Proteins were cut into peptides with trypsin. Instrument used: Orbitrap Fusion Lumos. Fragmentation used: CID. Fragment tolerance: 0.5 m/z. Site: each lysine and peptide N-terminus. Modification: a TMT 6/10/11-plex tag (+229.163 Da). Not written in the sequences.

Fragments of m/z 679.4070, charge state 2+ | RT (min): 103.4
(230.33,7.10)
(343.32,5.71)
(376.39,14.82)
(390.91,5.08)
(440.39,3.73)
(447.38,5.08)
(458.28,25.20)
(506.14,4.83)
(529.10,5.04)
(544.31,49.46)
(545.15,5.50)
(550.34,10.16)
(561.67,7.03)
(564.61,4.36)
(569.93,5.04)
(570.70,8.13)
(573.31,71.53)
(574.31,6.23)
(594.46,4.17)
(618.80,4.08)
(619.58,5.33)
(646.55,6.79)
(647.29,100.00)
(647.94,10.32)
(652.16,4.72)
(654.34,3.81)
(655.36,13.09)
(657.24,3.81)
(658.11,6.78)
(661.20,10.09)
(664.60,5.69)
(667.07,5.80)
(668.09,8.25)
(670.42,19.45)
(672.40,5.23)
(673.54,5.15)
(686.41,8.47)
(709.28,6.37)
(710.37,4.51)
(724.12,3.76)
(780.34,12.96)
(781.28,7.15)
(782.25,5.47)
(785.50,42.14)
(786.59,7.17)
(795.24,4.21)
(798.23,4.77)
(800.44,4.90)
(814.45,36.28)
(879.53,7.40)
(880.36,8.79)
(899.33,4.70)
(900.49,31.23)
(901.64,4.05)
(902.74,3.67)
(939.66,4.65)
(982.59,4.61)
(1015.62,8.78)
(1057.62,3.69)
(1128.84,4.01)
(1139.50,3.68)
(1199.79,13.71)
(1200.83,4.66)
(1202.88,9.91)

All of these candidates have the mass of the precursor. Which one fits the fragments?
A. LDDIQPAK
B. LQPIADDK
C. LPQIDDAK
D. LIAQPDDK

A

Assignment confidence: almost certain, 99%
Matched peaks: {"376.39": "y1", "447.38": "y2", "544.31": "y3", "672.40": "y4", "785.50": "y5", "900.49": "y6", "1015.62": "y7", "343.32": "b1", "458.28": "b2", "573.31": "b3", "686.41": "b4", "814.45": "b5", "982.59": "b7", "655.36": "y4-NH3", "440.39": "b2-H2O", "670.42": "p-H2O 2+", "545.15": "y3 iso1", "574.31": "b3 iso1", "786.59": "y5 iso1", "901.64": "y6 iso1"}